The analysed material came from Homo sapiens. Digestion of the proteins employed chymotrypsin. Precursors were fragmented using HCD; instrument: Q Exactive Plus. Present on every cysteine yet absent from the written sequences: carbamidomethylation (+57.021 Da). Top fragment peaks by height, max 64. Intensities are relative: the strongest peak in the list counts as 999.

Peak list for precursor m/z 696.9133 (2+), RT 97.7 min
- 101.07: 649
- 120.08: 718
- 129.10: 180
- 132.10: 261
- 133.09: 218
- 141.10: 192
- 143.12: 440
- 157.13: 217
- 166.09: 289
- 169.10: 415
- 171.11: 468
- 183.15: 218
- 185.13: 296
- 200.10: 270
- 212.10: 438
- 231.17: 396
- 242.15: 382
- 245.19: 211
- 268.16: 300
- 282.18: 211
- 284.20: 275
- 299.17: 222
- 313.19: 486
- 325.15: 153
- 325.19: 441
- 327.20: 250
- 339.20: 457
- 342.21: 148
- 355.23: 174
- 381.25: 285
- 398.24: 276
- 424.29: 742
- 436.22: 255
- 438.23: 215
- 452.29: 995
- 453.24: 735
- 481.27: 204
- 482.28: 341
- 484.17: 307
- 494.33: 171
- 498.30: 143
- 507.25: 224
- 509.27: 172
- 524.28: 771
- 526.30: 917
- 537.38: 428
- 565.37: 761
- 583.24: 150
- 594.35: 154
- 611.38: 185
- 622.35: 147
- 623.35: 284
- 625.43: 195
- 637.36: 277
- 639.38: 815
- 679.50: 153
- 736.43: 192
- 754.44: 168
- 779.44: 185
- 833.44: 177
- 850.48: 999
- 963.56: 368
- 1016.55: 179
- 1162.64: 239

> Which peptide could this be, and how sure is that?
{"IAQGGVLPNIQAVL": "99%"}

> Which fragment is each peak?
immonium Q = 101.07 | y1 = 132.10 | a2 = 157.13 | b2 = 185.13 | y2 = 231.17 | y3-H2O = 284.20 | internal-QAV = 299.17 | b3 = 313.19 | internal-LPN = 325.19 | internal-GGVL = 327.20 | internal-PNIQ = 453.24 | a6 = 498.30 | b6-NH3 = 509.27 | internal-PNIQA = 524.28 | b6 = 526.30 | a7 = 611.38 | b7-NH3 = 622.35 | internal-PNIQAV = 623.35 | b7 = 639.38 | b8 = 736.43 | y7 = 754.44 | b9-NH3 = 833.44 | b9 = 850.48 | b10 = 963.56

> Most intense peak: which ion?
At m/z 850.48: b9, corresponding to the first 9 residues (IAQGGVLPN), charge 1+.

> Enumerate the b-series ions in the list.
b2, b3, b6, b7, b8, b9 and b10.

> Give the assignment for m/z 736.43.
m/z 736.43 = b8; the first 8 residues (IAQGGVLP), charge 1+.

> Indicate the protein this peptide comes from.
Histone H2A type 1-A (H2AC1, Q96QV6), residues 103 to 116; the same sequence is also encoded elsewhere (other genes: 12).